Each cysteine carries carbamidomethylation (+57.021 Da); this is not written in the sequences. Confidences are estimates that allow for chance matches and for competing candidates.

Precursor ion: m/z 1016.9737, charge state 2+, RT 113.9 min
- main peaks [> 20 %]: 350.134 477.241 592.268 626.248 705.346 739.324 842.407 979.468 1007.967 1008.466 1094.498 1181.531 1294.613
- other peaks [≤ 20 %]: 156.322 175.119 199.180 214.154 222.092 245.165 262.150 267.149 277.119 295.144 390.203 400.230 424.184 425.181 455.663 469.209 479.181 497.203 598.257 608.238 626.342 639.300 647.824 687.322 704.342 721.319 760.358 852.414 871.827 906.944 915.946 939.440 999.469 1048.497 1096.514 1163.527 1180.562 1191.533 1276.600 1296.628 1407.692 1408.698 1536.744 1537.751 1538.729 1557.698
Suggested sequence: SDFFELLSN(+0.98)HHLDSQSR, almost certain, 99%
PTMs: deamidation on N9; Chemical formula: C88H129N25O31; Calculated mass: 2031.9286 Da; Cleavages seen: 14 of 16; From protein: Transcription elongation regulator 1 (TCERG1, O14776); Measured neutral mass: 2031.933 Da
Ion assignments:
mz,ion
979.47,y8
1181.53,y10
842.41,y7
477.24,y4
1008.47,prec-NH3++
1094.50,y9
1007.97,prec-H2O++
350.13,b3
1294.61,y11
626.25,b5
739.32,b6
592.27,y5
705.35,y6
1408.70,y12 M+1
1407.69,y12
1163.53,y10-H2O
390.20,internal FEL
721.32,b6-H2O
424.18,internal FFE
915.95,y15++
277.12,internal FE
1191.53,b10
906.94,y15-H2O++
608.24,b5-H2O
1537.75,y13 M+1
760.36,y13-NH3++
939.44,b8
1276.60,y11-H2O
852.41,b7
497.20,b4
1536.74,y13
267.15,internal FF-CO
175.12,y1
295.14,internal FF
639.30,y11-NH3++
262.15,y2
469.21,a4

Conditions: organism=Homo sapiens. Recorded for this sample: strain: LoVo. Protease used: trypsin. How were the ions fragmented? By HCD.